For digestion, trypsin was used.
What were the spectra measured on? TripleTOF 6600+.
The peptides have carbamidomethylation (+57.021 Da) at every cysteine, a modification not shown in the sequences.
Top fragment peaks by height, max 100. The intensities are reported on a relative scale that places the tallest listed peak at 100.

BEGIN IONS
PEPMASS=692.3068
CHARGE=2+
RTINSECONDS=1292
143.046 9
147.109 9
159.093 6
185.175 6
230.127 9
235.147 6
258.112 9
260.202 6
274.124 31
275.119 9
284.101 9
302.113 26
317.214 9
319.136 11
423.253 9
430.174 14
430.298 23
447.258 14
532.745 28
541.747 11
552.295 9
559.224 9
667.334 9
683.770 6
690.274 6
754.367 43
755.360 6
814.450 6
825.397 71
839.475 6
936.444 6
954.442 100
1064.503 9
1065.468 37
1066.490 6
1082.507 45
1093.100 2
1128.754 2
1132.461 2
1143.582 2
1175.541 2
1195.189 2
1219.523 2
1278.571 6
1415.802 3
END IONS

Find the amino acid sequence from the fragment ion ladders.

Precursor: m/z 692.3068; charge: 2+; neutral mass: 1382.599 Da.

y series, read from the C-terminus, starting from water plus a proton (19.018):
y2 260.202: +241.184 = possibly K + L/I (order not shown)
y3 423.253: +163.051 = Y
y4 552.295: +129.042 = E
y5 667.334: +115.039 = D
y6 754.367: +87.033 = S
y7 825.397: +71.030 = A
y8 954.442: +129.045 = E
y9 1082.507: +128.065 = Q
Difference between MH+ and the last y ion: 301.10 = possibly D + W (order not shown)

b series, N-terminal end first, starting from the mass of a proton (1.007):
b2 302.113: +301.106 = possibly D + W (order not shown)
b3 430.174: +128.061 = Q
b4 559.224: +129.050 = E

That gives [301.106 Da]QEASDEY[241.184 Da]; these steps do not settle the rest.

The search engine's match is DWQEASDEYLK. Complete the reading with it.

The gap of 301.106 is DW, calculated 301.106.
The gap of 241.184 is LK, calculated 241.179.
The peptide's calculated mass is 1382.599 Da.

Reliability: 99%
Identified fragments:
ion	m/z
y2+	260.202
y3+	423.253
y4+	552.295
y5+	667.334
y6+	754.367
y7+	825.397
y8+	954.442
y9+	1082.507
y9++	541.747
b2+	302.113
b3+	430.174
b4+	559.224
y8-H2O+	936.444
y9-H2O+	1064.503
y9-NH3+	1065.468
y9-H2O++	532.745
b2-H2O+	284.101
immonium W	159.093